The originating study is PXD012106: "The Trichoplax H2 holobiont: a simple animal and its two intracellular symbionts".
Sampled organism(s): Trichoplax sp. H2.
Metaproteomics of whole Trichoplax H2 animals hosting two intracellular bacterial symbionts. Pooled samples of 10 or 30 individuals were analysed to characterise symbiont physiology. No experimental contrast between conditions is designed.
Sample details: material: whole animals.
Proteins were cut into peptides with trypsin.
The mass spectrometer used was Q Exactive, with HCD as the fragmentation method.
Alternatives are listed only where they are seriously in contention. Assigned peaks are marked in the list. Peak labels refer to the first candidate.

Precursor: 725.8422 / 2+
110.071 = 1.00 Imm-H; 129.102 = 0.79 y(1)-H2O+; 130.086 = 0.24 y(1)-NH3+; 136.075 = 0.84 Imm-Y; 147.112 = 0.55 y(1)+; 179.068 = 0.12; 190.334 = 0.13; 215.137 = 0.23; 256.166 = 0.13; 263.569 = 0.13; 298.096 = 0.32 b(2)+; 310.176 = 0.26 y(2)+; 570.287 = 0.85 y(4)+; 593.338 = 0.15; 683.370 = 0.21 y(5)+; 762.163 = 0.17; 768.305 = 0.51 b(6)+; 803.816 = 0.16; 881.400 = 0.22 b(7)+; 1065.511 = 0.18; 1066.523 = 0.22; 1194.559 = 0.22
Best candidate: HC[Carbamidomethyl]QINDLPYYK
ID confidence: 0.99
Molecular formula: C65H95N17O19S
Precursor mass error: -0.9 ppm
Bond coverage: 5 of 10
Protein: Methyltransferase domain-containing protein (TRIADDRAFT_56139, B3RXA4)
Residues: 257-267
Measured neutral mass: 1449.670 Da
Residues the ladder does not order: H1-C2, Q3-D6, P8-Y9